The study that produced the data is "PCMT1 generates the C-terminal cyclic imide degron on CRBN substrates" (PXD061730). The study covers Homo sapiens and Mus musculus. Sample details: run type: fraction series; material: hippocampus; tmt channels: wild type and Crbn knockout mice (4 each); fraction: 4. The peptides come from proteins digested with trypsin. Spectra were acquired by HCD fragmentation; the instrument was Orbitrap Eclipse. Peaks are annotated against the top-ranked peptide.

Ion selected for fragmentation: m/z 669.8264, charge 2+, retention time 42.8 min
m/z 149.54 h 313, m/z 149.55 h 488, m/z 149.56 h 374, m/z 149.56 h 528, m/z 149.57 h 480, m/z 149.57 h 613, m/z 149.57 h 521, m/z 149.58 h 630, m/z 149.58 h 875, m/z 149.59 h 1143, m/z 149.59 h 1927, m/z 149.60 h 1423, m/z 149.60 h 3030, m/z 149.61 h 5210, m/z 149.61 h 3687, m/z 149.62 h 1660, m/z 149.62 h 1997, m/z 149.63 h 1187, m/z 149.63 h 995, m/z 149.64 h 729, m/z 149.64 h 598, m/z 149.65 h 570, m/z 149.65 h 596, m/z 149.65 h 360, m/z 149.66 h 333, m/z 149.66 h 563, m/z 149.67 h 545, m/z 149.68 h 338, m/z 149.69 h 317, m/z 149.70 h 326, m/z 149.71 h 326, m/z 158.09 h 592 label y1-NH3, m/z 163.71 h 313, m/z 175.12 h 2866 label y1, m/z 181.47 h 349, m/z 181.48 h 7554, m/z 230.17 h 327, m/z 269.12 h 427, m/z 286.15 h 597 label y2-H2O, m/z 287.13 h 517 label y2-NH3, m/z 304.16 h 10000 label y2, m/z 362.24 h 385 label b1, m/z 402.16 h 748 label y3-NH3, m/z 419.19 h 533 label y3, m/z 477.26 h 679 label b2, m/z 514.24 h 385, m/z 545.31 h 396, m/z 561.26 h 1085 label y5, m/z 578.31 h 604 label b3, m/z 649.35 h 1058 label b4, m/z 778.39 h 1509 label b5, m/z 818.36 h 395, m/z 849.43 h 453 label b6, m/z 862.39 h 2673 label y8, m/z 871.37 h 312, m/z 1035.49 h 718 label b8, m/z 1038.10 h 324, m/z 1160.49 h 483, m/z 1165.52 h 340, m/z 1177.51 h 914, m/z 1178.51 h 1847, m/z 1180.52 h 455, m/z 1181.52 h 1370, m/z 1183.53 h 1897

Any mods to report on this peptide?
Yes: a TMTpro tag on the N-terminus.

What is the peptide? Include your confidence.
(+304.21)-GDTAEAADER, confident

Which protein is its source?
Transcription factor SOX-8 (Sox8, Q04886, Mus musculus), residues 51 to 60.